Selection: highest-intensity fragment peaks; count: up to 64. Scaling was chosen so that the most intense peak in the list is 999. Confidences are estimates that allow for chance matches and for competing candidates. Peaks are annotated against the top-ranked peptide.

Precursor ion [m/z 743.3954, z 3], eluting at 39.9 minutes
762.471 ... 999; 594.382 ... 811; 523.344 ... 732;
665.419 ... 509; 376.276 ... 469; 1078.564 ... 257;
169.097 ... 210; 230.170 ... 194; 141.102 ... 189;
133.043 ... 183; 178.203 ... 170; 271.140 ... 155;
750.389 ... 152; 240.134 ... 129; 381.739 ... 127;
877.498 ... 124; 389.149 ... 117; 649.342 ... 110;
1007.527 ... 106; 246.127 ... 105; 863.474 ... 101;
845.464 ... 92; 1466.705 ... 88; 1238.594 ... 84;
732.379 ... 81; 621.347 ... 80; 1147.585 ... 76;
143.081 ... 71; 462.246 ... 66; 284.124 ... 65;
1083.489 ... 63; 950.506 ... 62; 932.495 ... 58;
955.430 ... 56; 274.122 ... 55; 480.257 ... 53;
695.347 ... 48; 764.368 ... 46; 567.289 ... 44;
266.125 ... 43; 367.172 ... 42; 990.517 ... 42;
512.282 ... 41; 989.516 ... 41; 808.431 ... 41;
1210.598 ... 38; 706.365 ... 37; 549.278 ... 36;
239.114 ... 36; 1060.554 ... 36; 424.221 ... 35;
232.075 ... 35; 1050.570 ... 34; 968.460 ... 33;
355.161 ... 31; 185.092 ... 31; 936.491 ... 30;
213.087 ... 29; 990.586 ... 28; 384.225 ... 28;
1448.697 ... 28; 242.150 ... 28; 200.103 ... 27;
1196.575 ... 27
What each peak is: 133.04 imm. C(cam); 141.10 int. PA-CO; 143.08 b2; 169.10 int. PA; 185.09 int. DP-CO; 200.10 int. AQ; 213.09 int. DP; 230.17 whole tag; 232.08 int. AC[Carbamidomethyl]; 239.11 int. HT; 240.13 int. PAA; 242.15 int. QI; 246.13 int. C[Carbamidomethyl]L-CO; 266.13 int. GAH; 271.14 b3; 274.12 int. C[Carbamidomethyl]L; 284.12 int. DPA; 355.16 int. DPAA; 367.17 int. GAHT; 376.28 y1; 381.74 y5^2; 384.23 b4; 389.15 int. C[Carbamidomethyl]LD; 424.22 b5-NH3; 512.28 b6; 523.34 y2; 594.38 y3; 621.35 a7; 649.34 b7; 665.42 y4; 732.38 b8-H2O; 750.39 b8; 762.47 y5; 845.46 b9-H2O; 863.47 b9; 877.50 y6; 932.50 b10-H2O; 950.51 b10; 989.52 b11-H2O; 990.52 b11-H2O isotope; 990.59 y7; 1007.53 b11; 1050.57 a12; 1060.55 b12-H2O; 1078.56 b12; 1210.60 a13; 1238.59 b13; 1448.70 b15-H2O; 1466.71 b15
Best hit: AAQIGAHTLSGAC[Carbamidomethyl]LDPAAFK[TMT6plex]
Conf.: 0.99
Modifications: carbamidomethylation on C13 and a TMT 6/10/11-plex tag on K20 | Elemental formula: C95[13C]4H159N26[15N]O29S | Precursor error: +1.0 ppm | Matched intensity: 90% | Bonds covered: 17 of 19 | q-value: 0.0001 | From protein: Electron transfer flavoprotein-ubiquinone oxidoreductase, mitochondrial (Etfdh, Q921G7) | Location: 105-124 | Residues whose order the peaks leave open: G5-A6

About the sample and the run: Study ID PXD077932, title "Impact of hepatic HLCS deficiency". Sample from Mus musculus. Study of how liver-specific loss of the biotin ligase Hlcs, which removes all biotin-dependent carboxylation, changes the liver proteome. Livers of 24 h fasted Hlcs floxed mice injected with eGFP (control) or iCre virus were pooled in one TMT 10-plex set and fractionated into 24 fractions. Experimental condition: run type: fraction series; material: liver; genotype: Hlcs floxed; time: 24 h fasted; tmt mix: eGFP-injected control and iCre-injected Hlcs liver knockout; fraction: 1. The digestion used trypsin. The instrument was Orbitrap Fusion Lumos, and the fragmentation method was HCD.